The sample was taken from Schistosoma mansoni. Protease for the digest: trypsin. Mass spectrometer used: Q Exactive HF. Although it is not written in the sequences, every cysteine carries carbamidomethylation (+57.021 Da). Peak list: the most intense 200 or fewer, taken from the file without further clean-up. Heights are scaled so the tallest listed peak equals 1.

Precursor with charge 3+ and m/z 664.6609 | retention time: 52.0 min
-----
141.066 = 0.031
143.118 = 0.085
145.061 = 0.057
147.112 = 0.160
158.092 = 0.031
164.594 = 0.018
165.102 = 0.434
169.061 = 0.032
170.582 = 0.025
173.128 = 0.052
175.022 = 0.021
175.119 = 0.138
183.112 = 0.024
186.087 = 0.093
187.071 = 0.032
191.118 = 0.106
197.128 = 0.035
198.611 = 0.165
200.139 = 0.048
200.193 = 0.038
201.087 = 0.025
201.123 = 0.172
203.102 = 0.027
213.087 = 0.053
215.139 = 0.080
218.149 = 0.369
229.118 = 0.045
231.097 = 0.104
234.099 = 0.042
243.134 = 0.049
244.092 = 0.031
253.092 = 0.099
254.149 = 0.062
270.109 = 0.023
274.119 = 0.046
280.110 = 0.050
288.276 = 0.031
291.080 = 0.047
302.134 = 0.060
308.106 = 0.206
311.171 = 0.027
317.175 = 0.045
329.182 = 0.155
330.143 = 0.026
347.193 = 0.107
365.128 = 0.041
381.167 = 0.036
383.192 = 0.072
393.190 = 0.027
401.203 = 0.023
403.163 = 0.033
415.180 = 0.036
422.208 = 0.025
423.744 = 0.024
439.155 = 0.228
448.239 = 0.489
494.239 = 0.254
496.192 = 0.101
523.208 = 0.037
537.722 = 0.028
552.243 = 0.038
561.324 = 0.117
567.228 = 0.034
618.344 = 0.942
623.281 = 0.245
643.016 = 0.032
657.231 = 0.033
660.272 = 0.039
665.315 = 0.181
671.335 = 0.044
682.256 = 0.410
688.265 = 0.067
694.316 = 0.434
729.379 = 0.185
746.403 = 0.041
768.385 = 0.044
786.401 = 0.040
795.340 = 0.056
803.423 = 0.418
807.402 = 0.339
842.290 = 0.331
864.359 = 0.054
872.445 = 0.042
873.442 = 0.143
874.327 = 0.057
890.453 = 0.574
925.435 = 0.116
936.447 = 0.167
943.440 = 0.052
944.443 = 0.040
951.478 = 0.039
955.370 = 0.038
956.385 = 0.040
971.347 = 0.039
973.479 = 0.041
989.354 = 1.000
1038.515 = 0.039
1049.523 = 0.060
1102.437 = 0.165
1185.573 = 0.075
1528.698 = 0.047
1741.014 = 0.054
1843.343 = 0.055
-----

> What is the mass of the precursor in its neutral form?
That works out to 1990.961 Da: (m/z − 1.00728) × 3.

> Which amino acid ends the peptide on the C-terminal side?
Arginine, written R.

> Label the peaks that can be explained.
158.092 y1-NH3, 175.119 y1, 393.190 y3, 494.239 y4, 623.281 y5, 671.335 b6, 694.316 y6, 807.402 y7, 925.435 b9-H2O, 936.447 y8, 943.440 b9, 944.443 b9 iso1, 1038.515 b10-H2O, 1049.523 y9, 1185.573 b11

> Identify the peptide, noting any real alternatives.
KDLENANASLELAETSMR
Probability: 99%
Likely also present: FCGWHDADLSGQGITEAK (3+), giving 147.112 y1, 218.149 y2, 308.106 b2, 347.193 y3, 365.128 b3, 448.239 y4, 561.324 y5, 618.344 y6, 688.265 b5, 746.403 y7, 803.423 y8, 874.327 b7, 890.453 y9, 989.354 b8, 1102.437 b9